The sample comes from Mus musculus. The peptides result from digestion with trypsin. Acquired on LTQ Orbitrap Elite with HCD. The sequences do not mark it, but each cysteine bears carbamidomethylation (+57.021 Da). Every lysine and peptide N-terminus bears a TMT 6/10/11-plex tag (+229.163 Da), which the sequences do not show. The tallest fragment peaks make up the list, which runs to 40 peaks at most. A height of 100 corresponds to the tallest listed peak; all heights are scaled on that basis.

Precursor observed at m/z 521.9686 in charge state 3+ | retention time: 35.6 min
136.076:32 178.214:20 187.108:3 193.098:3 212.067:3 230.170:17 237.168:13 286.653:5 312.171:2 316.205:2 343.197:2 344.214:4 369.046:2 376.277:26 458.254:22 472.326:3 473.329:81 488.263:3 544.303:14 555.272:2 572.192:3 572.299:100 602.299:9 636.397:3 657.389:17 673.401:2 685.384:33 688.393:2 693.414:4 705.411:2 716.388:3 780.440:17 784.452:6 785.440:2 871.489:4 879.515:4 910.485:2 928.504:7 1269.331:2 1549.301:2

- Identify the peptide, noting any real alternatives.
  GGNNLVSGYPK 99%

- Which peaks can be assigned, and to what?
  376.277,y1
473.329,y2
237.168,y2++
636.397,y3
693.414,y4
780.440,y5
879.515,y6
344.214,b2
458.254,b3
572.299,b4
685.384,b5
784.452,b6
871.489,b7
928.504,b8
555.272,b4-NH3
544.303,a4
657.389,a5
187.108,internal-VS
136.076,imm. Y
230.170,whole tag

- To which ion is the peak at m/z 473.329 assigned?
  mz=473.329; ion=y2; description=the last 2 residues (PK), charge 1+